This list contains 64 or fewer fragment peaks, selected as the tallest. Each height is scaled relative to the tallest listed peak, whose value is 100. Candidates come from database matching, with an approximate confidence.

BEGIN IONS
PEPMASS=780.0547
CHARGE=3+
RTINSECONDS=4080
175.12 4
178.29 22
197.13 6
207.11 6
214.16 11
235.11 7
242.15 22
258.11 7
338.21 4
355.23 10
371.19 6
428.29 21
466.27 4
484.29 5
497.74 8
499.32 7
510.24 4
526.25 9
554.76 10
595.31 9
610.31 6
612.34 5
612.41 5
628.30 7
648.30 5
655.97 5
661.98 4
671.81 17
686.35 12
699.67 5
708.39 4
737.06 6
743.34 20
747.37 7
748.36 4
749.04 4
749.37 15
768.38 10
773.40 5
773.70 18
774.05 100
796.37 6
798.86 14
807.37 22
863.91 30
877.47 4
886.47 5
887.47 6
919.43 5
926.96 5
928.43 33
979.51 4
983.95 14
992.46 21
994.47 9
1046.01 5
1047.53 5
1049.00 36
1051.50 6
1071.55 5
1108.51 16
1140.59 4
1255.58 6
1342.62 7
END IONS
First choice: QLLQELQE[Methyl]SFGGPTGEHNSPR (90%)
Modified residues: methylation on E8 | Precursor error: +3.1 ppm | Explained intensity: 72% | Backbone bonds with an ion: 14 of 20 | Organism: Escherichia coli | Observed mass: 2337.142 Da | Residues the ladder does not order: Q1-L2, P13-T14, G15-E16, H17-P20
Labelled peaks: y1 = 175.12, internal-SF-CO = 207.11, a2 = 214.16, internal-SF = 235.11, b2 = 242.15, internal-QE = 258.11, b3-NH3 = 338.21, b3 = 355.23, internal-LQE = 371.19, b4-NH3 = 466.27, y9^2 = 497.74, y10^2 = 526.25, y11^2 = 554.76, b5-NH3 = 595.31, y5 = 610.31, b5 = 612.34, y12^2 = 628.30, y18^3 = 661.98, y13^2 = 671.81, y19^3 = 699.67, b6-NH3 = 708.39, y14^2 = 743.34, precursor-H2O^3 = 774.05, y7 = 796.37, y15-NH3^2 = 798.86, y15^2 = 807.37, y16^2 = 863.91, y17-H2O^2 = 919.43, y17^2 = 928.43, b8-NH3 = 979.51, y18-NH3^2 = 983.95, y18^2 = 992.46, y9 = 994.47, y19^2 = 1049.00, y10 = 1051.50, y11 = 1108.51, y12 = 1255.58, y13 = 1342.62

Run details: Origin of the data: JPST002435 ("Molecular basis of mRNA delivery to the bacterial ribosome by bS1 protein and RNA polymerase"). Sample from Escherichia coli. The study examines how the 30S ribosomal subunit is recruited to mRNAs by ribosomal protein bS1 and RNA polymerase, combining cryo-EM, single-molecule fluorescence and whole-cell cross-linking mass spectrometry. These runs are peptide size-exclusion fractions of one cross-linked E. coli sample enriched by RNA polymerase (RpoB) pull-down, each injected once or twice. Sample conditions: fraction: peptide SEC fraction 9. Cleavage enzyme: trypsin. Which instrument and fragmentation? Orbitrap Fusion Lumos and HCD.